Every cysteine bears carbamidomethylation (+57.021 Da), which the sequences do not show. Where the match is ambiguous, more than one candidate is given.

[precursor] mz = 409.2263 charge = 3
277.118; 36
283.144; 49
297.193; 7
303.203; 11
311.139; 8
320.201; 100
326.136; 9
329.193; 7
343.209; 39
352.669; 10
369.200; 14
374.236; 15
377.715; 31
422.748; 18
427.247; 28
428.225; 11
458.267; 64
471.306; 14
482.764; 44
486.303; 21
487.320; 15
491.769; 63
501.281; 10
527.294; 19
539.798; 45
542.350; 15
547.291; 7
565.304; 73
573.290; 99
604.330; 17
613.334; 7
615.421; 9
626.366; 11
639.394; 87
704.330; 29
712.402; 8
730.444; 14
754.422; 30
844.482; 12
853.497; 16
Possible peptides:
#1 FYANDKLAVGK (probable)
Monoisotopic mass: 1224.6503 Da | Precursor mass error: +5.5 ppm | Share of listed intensity explained: 24% | Source protein: Tetratricopeptide repeat protein (MXAN_4870, Q1D2U5) | Position in protein: 690-700 | Organism: Myxococcus xanthus | Neutral mass: 1224.657 Da | Order not fixed by the main ion series: V9-K11
Peak annotations:
  458.267 y9 2+
  283.144 a2
  539.798 y10 2+
  422.748 y8 2+
  487.320 y5
  374.236 y4
  730.444 y7
  844.482 y8
  303.203 y3
  615.421 y6
  311.139 b2
  613.334 precursor 2+

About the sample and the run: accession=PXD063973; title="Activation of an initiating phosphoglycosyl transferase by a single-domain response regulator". organism=Myxococcus xanthus DK 1622. Conditions of this sample: strain: DK1622 background; material: cells. The digestion used trypsin. Which instrument and fragmentation? Orbitrap Exploris 480 and HCD.